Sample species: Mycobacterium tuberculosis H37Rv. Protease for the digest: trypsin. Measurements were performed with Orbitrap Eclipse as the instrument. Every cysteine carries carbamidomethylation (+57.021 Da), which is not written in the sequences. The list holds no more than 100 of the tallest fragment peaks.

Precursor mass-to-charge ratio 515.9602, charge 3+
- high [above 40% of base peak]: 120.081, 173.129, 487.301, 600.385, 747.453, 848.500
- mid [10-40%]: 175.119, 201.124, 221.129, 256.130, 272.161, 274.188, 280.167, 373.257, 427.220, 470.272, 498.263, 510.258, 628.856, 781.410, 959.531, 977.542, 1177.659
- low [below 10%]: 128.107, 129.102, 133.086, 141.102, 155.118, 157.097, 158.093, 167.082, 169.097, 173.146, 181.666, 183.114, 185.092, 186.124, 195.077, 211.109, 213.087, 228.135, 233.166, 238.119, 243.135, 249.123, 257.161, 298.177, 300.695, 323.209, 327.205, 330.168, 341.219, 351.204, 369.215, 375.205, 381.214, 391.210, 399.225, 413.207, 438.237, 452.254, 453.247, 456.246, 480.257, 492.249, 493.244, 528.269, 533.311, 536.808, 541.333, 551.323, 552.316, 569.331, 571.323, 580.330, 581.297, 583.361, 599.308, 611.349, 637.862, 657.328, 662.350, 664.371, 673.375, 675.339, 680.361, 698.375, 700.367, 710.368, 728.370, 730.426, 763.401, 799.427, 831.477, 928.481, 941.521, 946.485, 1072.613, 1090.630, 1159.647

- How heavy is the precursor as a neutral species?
  Applying (m/z − 1.00728) × 3 yields 1544.859 Da.

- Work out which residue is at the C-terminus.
  R, that is, arginine.

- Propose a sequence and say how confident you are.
  TVAPSLETFLNVVR
ID confidence: firm

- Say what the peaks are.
  - y4+, 487.301
- a2+, 173.129
- y5+, 600.385
- y7+, 848.500
- y6+, 747.453
- immonium F, 120.081
- b2+, 201.124
- y8+, 977.542
- int(PSLE), 427.220
- y1+, 175.119
- y3+, 373.257
- y10+, 1177.659
- y2+, 274.188
- y8-H2O+, 959.531
- y11-H2O++, 628.856
- int(TF-CO), 221.129
- int(PSL-H2O), 280.167
- b3+, 272.161
- y4-NH3+, 470.272
- int(APS), 256.130
- b8-H2O+, 781.410
- int(PS), 185.092
- y10-H2O+, 1159.647
- y9+, 1090.630
- b7+, 698.375
- b6+, 569.331
- b6-H2O+, 551.323
- int(PSL), 298.177
- y9-H2O+, 1072.613
- b7-H2O+, 680.361
- a4+, 341.219
- int(LN), 228.135
- y11++, 637.862
- y12-H2O++, 664.371
- y2-NH3+, 257.161
- int(APS-H2O), 238.119
- int(PS-H2O), 167.082
- int(AP-CO), 141.102
- y5-NH3+, 583.361
- int(PSLET), 528.269
- b8+, 799.427
- b5-H2O+, 438.237
- int(PS-CO), 157.097
- int(TF), 249.123
- b5+, 456.246
- b4-H2O+, 351.204
- b4+, 369.215
- int(AP), 169.097
- b9-H2O+, 928.481
- y7-NH3+, 831.477
- y6-NH3+, 730.426
- y10-H2O++, 580.330
- int(LE), 243.135
- b9+, 946.485
- a6+, 541.333
- int(PSLETF), 675.339
- int(FLN), 375.205
- y9-H2O++, 536.808
- int(SLE), 330.168
- y5++, 300.695
- int(LNV), 327.205
- b2-H2O+, 183.114
- y12++, 673.375
- y1-NH3+, 158.093